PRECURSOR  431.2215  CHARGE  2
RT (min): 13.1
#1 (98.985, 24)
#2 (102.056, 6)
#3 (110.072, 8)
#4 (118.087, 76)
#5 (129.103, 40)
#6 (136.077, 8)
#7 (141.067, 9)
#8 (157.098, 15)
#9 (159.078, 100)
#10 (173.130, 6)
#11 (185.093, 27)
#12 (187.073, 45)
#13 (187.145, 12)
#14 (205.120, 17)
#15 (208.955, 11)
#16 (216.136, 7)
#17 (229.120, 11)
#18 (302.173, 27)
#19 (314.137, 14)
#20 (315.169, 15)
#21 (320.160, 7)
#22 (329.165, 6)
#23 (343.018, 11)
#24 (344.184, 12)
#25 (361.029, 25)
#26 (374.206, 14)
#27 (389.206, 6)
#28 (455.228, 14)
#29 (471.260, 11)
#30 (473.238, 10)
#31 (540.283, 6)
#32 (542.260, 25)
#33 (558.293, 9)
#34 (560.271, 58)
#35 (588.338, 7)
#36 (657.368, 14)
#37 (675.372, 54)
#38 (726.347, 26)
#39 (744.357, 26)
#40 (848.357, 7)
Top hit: DASKASPSV
Match confidence: 99%
Other possibilities: none found
Modifications: none | Elemental formula: C35H60N10O15 | Precursor error: +5.2 ppm | Bond coverage: 6 of 8 | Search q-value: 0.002 | Protein match: AT-rich interactive domain-containing protein 3B (ARID3B, Q8IVW6) | Protein positions: 160-168 | Residues the ladder does not order: D1-A2, K4-A5
Matched peaks:
y(1)	118.087
int(SP-CO)	157.098
a(2)	159.078
int(SP)	185.093
b(2)	187.073
y(2)	205.120
int(SK)	216.136
y(3)	302.173
b(7)-H2O^2	320.160
b(7)^2	329.165
int(SKAS)	374.206
y(4)	389.206
b(5)-H2O	455.228
b(5)	473.238
b(6)-H2O	542.260
b(6)	560.271
y(6)	588.338
y(7)	675.372
b(8)-H2O	726.347
b(8)	744.357

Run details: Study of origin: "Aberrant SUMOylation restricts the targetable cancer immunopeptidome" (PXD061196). Taxonomy: Homo sapiens. The study asks how aberrant SUMOylation shapes the HLA class-I immunopeptidome of lymphoma and other cancer cells. A panel of lymphoma cell lines was profiled by HLA-I ligandomics, and selected lines were treated with the SUMOylation inhibitor subasumstat (TAK-981), IFN-gamma or both. This deposit holds a single HLA class-I ligand run from one untreated panel cell line. Conditions of this sample: strain: Karpas-1106P; material: cells (cell line); health: primary mediastinal large B-cell lymphoma; extract: HLA class-I bound peptides (W6/32 immunopurification). The analysis was done without digesting the sample with a protease. Peptides were fragmented with HCD and the spectra were recorded on Q Exactive.